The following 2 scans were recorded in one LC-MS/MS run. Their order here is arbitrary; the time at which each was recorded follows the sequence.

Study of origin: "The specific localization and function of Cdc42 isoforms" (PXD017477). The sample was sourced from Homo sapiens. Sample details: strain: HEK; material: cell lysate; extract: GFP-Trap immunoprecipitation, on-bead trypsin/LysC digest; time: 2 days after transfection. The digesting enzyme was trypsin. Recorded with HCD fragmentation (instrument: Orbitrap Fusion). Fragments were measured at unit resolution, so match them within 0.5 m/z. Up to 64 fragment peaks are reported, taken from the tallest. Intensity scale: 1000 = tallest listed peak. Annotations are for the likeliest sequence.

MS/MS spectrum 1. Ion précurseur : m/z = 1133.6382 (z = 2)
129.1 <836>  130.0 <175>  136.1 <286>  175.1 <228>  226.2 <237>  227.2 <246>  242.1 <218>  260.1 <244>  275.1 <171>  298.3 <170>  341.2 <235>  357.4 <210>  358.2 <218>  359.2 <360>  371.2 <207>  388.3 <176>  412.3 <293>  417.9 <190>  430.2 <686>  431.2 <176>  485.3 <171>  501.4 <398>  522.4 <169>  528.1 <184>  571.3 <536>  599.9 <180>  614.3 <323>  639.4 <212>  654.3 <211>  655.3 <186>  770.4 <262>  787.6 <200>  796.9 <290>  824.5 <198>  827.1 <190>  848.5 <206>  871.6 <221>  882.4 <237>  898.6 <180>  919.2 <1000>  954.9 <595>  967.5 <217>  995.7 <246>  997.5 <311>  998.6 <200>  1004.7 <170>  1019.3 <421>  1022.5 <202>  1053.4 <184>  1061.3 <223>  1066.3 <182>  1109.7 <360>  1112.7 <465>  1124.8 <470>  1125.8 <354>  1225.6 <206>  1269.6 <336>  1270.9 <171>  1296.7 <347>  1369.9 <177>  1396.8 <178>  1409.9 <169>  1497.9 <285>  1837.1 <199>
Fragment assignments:
260.1 → y2
388.3 → y3
501.4 → y4
614.3 → y5
871.6 → y7
1269.6 → y11
1837.1 → y16
919.2 → y16²⁺
954.9 → y17²⁺
359.2 → b3
430.2 → b4
655.3 → b6
770.4 → b7
898.6 → b8
997.5 → b9
1112.7 → b10
1225.6 → b11
1296.7 → b12
827.1 → b15²⁺
129.1 → y1-H2O
242.1 → y2-H2O
371.2 → y3-NH3
341.2 → b3-H2O
412.3 → b4-H2O
1124.8 → precursor-H2O²⁺
431.2 → b4 13C
998.6 → b9 13C
Proposed sequence: TEKAPKDQVDIAVQELLQLK (confident)
Retention time: 77.9 min

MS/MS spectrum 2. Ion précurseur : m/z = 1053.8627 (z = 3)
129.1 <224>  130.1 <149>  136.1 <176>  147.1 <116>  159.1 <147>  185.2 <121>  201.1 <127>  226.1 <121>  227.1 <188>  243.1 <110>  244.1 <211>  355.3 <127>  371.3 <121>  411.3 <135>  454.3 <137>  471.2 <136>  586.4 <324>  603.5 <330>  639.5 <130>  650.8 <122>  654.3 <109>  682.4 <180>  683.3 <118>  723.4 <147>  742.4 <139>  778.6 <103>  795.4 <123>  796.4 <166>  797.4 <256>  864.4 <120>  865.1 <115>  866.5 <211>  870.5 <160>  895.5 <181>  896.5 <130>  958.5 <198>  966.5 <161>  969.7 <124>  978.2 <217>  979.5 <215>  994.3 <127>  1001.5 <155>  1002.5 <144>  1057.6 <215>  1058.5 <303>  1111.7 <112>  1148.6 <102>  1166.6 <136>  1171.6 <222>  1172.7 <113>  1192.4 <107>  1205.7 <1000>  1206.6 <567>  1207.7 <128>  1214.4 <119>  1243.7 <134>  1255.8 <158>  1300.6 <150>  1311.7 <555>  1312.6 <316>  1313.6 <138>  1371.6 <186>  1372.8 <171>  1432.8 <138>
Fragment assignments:
147.1 → y1
411.3 → y3
639.5 → y5
866.5 → y7
979.5 → y8
1205.7 → y10
603.5 → y10²⁺
1432.8 → y12
895.5 → y15²⁺
185.2 → b2
226.1 → b4²⁺
742.4 → b6
870.5 → b7
1001.5 → b8
1058.5 → b9
1171.6 → b10
586.4 → b10²⁺
1300.6 → b11
1371.6 → b12
864.4 → b15²⁺
978.2 → b17²⁺
129.1 → y1-H2O
136.1 → Y immonium
1172.7 → b10 13C
1206.6 → y10 13C
1372.8 → b12 13C
Proposed sequence: ALEHQYQMGLEALNENLPEINIDLTYK (confident)
Retention time: 99.4 min